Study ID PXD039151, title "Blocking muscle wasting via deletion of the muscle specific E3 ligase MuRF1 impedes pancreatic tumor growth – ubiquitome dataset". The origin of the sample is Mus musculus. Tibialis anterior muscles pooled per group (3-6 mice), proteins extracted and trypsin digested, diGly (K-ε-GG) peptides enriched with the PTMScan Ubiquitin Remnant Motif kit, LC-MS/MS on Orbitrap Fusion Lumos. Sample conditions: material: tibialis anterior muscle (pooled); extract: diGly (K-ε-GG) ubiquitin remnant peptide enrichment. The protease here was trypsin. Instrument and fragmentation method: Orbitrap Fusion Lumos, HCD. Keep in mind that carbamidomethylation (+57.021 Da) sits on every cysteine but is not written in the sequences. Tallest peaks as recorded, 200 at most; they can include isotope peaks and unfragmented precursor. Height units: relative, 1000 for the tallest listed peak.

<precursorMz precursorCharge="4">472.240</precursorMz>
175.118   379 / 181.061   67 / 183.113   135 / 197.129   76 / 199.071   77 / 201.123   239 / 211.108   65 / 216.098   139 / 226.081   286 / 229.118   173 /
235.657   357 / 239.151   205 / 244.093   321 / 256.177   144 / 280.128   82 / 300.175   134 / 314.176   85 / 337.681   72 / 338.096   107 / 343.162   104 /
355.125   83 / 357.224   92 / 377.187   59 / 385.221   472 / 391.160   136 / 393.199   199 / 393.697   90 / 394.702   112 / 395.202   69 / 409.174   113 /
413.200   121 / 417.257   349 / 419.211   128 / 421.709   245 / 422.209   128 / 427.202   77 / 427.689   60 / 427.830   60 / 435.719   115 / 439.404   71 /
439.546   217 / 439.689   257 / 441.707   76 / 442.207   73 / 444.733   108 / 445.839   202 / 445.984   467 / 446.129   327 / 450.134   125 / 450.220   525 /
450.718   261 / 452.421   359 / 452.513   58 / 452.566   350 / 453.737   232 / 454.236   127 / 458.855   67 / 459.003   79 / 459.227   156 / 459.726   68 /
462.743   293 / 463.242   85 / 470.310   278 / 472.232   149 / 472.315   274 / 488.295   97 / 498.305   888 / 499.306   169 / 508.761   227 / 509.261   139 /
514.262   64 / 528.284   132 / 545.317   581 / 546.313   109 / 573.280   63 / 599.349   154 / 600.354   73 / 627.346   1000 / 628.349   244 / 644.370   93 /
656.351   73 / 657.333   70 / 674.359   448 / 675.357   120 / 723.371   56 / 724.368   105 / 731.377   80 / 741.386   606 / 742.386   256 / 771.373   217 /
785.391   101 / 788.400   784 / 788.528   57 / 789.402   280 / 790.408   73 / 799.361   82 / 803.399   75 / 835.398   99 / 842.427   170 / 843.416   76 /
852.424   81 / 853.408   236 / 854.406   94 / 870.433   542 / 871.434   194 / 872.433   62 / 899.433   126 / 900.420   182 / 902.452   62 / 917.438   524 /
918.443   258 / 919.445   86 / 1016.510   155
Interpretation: VRELENEVENEQK(gg)R - almost certain
Monoisotopic mass: 1884.9290 Da
Bond coverage: 12 of 13
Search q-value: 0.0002
Protein match: Myosin-4 (Myh4, Q5SX39)
Location: 1823-1836
Measured neutral mass: 1884.931 Da
Order not shown by the fragments: V1-R2
Peak annotations:
175.12: y1
417.26: y2
545.32: y3
674.36: y4
337.68: y4++
788.40: y5
394.70: y5++
917.44: y6
459.23: y6++
1016.51: y7
508.76: y7++
573.28: y8++
256.18: b2
385.22: b3
498.31: b4
627.35: b5
314.18: b5++
741.39: b6
870.43: b7
435.72: b7++
528.28: y3-NH3
656.35: y4-H2O
657.33: y4-NH3
771.37: y5-NH3
899.43: y6-H2O
900.42: y6-NH3
450.22: y6-H2O++
239.15: b2-NH3
723.37: b6-H2O
724.37: b6-NH3
852.42: b7-H2O
853.41: b7-NH3
427.20: b7-NH3++
357.22: a3
470.31: a4
599.35: a5
201.12: int(EV-CO)
211.11: int(EV-H2O)
216.10: int(EN-CO)
226.08: int(EN-H2O)
229.12: int(EV)
244.09: int(EN)
343.16: int(NEV)
395.20: y5++ 13C
450.72: y6-H2O++ 13C
459.73: y6++ 13C
499.31: b4 13C
509.26: y7++ 13C
600.35: a5 13C
628.35: b5 13C
675.36: y4 13C
742.39: b6 13C
789.40: y5 13C
790.41: y5 13C2
854.41: b7-NH3 13C
871.43: b7 13C
872.43: b7 13C2
918.44: y6 13C
919.45: y6 13C2